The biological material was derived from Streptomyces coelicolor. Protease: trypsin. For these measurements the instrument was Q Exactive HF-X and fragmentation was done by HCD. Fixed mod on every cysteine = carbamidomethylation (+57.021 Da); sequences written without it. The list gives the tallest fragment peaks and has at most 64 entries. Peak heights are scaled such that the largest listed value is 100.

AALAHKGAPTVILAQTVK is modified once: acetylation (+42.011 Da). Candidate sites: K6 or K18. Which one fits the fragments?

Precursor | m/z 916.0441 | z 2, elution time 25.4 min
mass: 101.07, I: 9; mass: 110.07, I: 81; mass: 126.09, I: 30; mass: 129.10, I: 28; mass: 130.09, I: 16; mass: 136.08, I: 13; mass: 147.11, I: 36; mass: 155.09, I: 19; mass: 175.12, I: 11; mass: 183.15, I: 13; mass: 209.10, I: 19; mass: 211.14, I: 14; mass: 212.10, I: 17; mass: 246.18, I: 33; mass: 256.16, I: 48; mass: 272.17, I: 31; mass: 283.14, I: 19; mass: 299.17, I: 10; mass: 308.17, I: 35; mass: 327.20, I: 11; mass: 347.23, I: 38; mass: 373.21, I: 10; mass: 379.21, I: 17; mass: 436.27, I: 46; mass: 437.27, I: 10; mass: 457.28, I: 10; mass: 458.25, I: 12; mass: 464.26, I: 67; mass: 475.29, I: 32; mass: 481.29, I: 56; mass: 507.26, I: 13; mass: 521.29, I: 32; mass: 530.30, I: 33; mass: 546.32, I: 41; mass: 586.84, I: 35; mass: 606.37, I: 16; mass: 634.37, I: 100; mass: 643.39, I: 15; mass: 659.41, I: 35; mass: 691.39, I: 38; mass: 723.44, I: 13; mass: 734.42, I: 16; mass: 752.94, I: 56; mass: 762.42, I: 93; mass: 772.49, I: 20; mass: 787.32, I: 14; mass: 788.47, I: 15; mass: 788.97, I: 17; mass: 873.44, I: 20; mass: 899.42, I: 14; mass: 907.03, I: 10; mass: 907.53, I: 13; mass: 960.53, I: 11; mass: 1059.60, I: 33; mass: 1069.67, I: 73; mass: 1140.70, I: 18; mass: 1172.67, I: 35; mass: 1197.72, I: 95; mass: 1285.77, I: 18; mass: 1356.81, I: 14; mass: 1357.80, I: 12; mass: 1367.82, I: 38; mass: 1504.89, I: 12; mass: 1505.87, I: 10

The site that agrees with b6 at 634.37, b8 at 762.42 and y12 at 1197.72 is K6 and not K18. The peptide is AALAHK[Acetyl]GAPTVILAQTVK, with the modification on K6.

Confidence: 99%
Assigned peaks: 101.07 is immonium Q, 110.07 is immonium H, 126.09 is immonium K(ac)-NH3, 129.10 is y1-H2O, 130.09 is y1-NH3, 147.11 is y1, 209.10 is internal-AH, 246.18 is y2, 256.16 is b3, 299.17 is internal-K[Acetyl]GA, 308.17 is internal-HK[Acetyl], 327.20 is b4, 347.23 is y3, 379.21 is internal-AHK[Acetyl], 457.28 is y4-H2O, 464.26 is b5, 475.29 is y4, 521.29 is b11-H2O²⁺, 530.30 is b11²⁺, 546.32 is y5, 586.84 is b12²⁺, 606.37 is a6, 634.37 is b6, 643.39 is b13²⁺, 659.41 is y6, 691.39 is b7, 734.42 is b15-NH3²⁺, 752.94 is y14²⁺, 762.42 is b8, 772.49 is y7, 788.47 is y15²⁺, 788.97 is y15²⁺ isotope, 907.03 is parent-H2O²⁺, 907.53 is parent-NH3²⁺, 960.53 is b10, 1059.60 is b11, 1069.67 is y10, 1140.70 is y11, 1172.67 is b12, 1197.72 is y12, 1356.81 is b14, 1367.82 is y13, 1504.89 is y14